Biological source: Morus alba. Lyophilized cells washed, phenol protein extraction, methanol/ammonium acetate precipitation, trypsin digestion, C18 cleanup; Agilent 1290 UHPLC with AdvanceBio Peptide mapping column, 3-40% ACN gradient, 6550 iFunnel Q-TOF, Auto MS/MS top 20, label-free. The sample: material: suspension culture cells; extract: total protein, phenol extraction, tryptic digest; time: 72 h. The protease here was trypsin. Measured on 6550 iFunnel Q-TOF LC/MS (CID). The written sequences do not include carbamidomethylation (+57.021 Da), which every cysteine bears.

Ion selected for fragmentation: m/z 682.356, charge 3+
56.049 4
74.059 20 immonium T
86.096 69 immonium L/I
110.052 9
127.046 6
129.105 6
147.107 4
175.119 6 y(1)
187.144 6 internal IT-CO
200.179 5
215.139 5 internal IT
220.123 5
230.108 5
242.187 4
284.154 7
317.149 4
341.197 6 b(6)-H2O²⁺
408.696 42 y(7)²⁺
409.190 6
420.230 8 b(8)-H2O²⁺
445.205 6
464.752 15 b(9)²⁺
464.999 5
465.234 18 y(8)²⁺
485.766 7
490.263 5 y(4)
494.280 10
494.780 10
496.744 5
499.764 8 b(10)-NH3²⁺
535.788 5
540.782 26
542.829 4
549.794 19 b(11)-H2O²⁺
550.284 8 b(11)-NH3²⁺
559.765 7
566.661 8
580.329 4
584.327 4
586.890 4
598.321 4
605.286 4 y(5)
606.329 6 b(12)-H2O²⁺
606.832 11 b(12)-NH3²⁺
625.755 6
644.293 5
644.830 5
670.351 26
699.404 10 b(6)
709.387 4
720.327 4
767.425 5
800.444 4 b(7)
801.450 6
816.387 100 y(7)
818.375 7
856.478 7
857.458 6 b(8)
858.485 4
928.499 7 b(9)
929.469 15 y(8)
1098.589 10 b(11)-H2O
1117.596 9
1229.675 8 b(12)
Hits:
- KQDITITGASTLPNDEVSR (almost certain)
Molecular formula: C85H145N25O33
Calculated monoisotopic mass: 2044.0437 Da
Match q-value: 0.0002